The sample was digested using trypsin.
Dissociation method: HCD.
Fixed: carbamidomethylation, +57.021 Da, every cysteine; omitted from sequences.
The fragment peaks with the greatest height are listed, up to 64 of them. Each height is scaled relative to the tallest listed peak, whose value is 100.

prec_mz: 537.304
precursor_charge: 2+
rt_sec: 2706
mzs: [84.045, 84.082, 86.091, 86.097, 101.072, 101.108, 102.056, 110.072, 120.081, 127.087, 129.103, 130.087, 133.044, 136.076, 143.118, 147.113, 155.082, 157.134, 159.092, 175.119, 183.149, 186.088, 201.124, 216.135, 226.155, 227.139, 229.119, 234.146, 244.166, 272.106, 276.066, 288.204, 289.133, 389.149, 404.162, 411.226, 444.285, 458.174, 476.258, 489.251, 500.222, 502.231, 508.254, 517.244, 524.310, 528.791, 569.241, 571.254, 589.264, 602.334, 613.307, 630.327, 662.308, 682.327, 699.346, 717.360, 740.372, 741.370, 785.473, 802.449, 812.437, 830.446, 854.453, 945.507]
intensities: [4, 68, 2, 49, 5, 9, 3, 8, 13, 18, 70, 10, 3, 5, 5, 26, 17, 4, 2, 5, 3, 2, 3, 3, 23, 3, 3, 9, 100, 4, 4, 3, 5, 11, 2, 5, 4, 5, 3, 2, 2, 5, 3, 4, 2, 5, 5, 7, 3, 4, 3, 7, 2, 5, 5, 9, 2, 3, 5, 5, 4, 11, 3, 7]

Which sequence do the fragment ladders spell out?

For precursor m/z 537.304 and charge 2+: neutral mass 1072.593 Da.

y series from the C-terminal end, starting value H2O + H+ (19.018):
y1 147.113: +128.095 = K
y2 244.166: +97.053 = P
y4 444.285: +200.119 = maybe L/I + S, or T + V; order not shown
y 785.473: +341.188 = a gap, not read here
y 945.507: +160.034 = C(+57.02)
From the last y ion up to MH+: 128.09 = K

b series, reading in from the N-terminus, initial value a proton (1.007):
b2 289.133: +288.126 = maybe C(+57.02) + K; order not shown
b3 404.162: +115.029 = D
b4 517.244: +113.082 = L/I
b5 630.327: +113.083 = L/I
b6 717.360: +87.033 = S
b7 830.446: +113.086 = L/I
MH+ less water exceeds the last b ion by 225.14, corresponding to maybe K + P; order not shown

Match: KCDLISIPK, calculated mass 1072.595 Da. Telling L from I takes more than these masses.

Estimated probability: 99%
Fragment annotation: {"y1": 147.113, "y2": 244.166, "y4": 444.285, "y7": 785.473, "y8": 945.507, "b2": 289.133, "b3": 404.162, "b4": 517.244, "b5": 630.327, "b6": 717.360, "b7": 830.446, "y1-H2O": 129.103, "y1-NH3": 130.087, "y2-H2O": 226.155, "y2-NH3": 227.139, "b2-NH3": 272.106, "b4-NH3": 500.222, "b5-NH3": 613.307, "b6-H2O": 699.346, "b7-H2O": 812.437, "a1": 101.108, "a4": 489.251, "a5": 602.334, "a7": 802.449, "precursor-NH3++": 528.791, "int. IS": 201.124, "int. DL": 229.119, "int. CD": 276.066, "int. CDL": 389.149, "int. CDLI": 502.231, "imm(K-NH3)": 84.082, "imm(L/I)": 86.097, "imm(C(cam))": 133.044}